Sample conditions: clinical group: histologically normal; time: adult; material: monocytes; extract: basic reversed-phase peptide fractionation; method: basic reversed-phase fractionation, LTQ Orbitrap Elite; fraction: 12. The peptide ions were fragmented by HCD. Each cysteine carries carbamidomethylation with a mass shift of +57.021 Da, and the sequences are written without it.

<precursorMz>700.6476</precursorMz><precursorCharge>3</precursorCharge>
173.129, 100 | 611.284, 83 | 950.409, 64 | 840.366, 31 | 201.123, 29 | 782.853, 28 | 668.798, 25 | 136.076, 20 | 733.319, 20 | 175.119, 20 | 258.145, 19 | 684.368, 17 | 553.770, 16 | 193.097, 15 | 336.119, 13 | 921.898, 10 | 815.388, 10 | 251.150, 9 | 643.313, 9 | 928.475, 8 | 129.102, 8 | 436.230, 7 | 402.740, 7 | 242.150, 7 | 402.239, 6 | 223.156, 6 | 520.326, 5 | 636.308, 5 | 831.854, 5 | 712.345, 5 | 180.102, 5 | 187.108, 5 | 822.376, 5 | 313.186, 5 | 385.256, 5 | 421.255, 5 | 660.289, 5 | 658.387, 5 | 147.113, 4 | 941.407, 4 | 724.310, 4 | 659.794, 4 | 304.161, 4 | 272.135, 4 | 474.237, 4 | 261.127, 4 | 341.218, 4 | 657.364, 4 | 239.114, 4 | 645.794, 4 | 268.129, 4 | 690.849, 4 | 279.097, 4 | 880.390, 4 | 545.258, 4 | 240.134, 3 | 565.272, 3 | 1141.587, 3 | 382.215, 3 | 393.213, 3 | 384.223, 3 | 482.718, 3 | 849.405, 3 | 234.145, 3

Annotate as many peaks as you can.
a2	173.129
y10++	611.284
y16++	950.409
y14++	840.366
b2	201.123
y13++	782.853
y11++	668.798
immonium Y	136.076
y12++	733.319
y1	175.119
b3	258.145
y9++	553.770
int(GYD)	336.119
y15++	921.898
y3	436.230
y5	636.308
y14-NH3++	831.854
y7	822.376
y11-NH3++	660.289
y16-H2O++	941.407
y11-H2O++	659.794
y2-NH3	272.135
int(YD)	279.097
y9-NH3++	545.258
b3-H2O	240.134
y4	565.272

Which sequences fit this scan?
SLGYDVEN[Deamidated]DRQGEAEFNR [firm]